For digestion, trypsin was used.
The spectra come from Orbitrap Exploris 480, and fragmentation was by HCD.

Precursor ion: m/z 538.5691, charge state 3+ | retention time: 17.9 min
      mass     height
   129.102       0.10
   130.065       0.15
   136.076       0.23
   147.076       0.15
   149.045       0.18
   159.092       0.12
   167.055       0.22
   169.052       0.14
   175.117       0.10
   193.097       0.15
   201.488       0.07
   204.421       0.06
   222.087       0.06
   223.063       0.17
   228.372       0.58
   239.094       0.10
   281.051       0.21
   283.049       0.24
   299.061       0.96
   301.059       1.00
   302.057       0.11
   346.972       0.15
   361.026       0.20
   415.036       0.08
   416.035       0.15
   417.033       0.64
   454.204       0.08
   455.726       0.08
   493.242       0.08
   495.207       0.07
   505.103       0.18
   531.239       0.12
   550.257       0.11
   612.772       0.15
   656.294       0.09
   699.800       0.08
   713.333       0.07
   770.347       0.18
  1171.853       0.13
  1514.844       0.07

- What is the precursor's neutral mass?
  1612.685 Da [(m/z − 1.00728) × 3].

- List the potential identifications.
  QSSSYGPHGYGSGRSS
Certainty: 99%
Not ruled out: -

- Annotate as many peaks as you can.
  493.242 = y5 | 550.257 = y6 | 713.333 = y7 | 770.347 = y8 | 454.204 = y9++ | 531.239 = y11++ | 612.772 = y12++ | 656.294 = y13++ | 699.800 = y14++ | 136.076 = Y immonium

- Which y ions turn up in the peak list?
  y5, y6, y7, y8, y9, y11, y12, y13 and y14.

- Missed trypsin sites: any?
  1 found, after R14.